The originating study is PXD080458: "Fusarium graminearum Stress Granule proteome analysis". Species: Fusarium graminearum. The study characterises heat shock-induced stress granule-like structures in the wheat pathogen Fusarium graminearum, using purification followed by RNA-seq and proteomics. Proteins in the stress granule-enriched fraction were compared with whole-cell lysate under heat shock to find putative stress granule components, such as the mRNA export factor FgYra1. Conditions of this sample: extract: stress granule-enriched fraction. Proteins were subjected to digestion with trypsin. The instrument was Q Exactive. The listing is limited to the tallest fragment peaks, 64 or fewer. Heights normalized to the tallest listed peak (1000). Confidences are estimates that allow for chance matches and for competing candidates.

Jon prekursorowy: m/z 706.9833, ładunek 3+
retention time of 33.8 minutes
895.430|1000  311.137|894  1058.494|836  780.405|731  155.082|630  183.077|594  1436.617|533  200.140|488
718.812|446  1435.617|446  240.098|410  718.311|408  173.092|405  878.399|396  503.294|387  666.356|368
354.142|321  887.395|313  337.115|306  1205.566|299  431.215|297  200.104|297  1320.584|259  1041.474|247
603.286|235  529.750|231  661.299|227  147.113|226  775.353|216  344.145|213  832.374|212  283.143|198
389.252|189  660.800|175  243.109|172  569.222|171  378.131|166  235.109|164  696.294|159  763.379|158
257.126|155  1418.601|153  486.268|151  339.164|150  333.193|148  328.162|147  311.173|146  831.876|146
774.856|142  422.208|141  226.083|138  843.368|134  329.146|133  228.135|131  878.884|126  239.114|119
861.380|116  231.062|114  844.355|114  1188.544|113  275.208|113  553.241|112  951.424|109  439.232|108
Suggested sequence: EAQQNIDDFYDNYNNKK
Confidence: almost certain
Elemental formula: C91H131N25O34
Precursor mass error: -0.5 ppm
Backbone bonds with an ion: 14 of 16
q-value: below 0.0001
Source protein: Clathrin light chain (FUG_LOCUS511997, A0A4E9EJR2)
Protein positions: 168-184
Order not shown by the fragments: E1-Q3
Peak annotations:
895.430|1000 [y7]  311.137|894 [b3-H2O]  1058.494|836 [y8]  780.405|731 [y6]  155.082|630 [?]  183.077|594 [b2-H2O]  1436.617|533 [y11 M+1]  200.140|488 [internal-NI-CO]
718.812|446 [y11^2 M+1]  1435.617|446 [y11]  240.098|410 [?]  718.311|408 [y11^2]  173.092|405 [a2]  878.399|396 [y7-NH3]  503.294|387 [y4]  666.356|368 [y5]
354.142|321 [?]  887.395|313 [y14-NH3^2]  337.115|306 [?]  1205.566|299 [y9]  431.215|297 [?]  200.104|297 [internal-AQ]  1320.584|259 [y10]  1041.474|247 [y8-NH3]
603.286|235 [y9^2]  529.750|231 [y8^2]  661.299|227 [y10^2 M+1]  147.113|226 [y1]  775.353|216 [y12^2 M+1]  344.145|213 [internal-IDD]  832.374|212 [y13^2 M+1]  283.143|198 [?]
389.252|189 [y3]  660.800|175 [y10^2]  243.109|172 [internal-QN]  569.222|171 [?]  378.131|166 [internal-DDF]  235.109|164 [?]  696.294|159 [?]  763.379|158 [y6-NH3]
257.126|155 [internal-QQ]  1418.601|153 [y11-NH3]  486.268|151 [y4-NH3]  339.164|150 [?]  333.193|148 [?]  328.162|147 [internal-AQQ]  311.173|146 [?]  831.876|146 [y13^2]
774.856|142 [y12^2]  422.208|141 [?]  226.083|138 [?]  843.368|134 [?]  329.146|133 [b3]  228.135|131 [internal-NI]  878.884|126 [?]  239.114|119 [?]
861.380|116 [?]  231.062|114 [internal-DD]  844.355|114 [?]  1188.544|113 [y9-NH3]  275.208|113 [y2]  553.241|112 [b5-H2O]  951.424|109 [y15-NH3^2]  439.232|108 [?]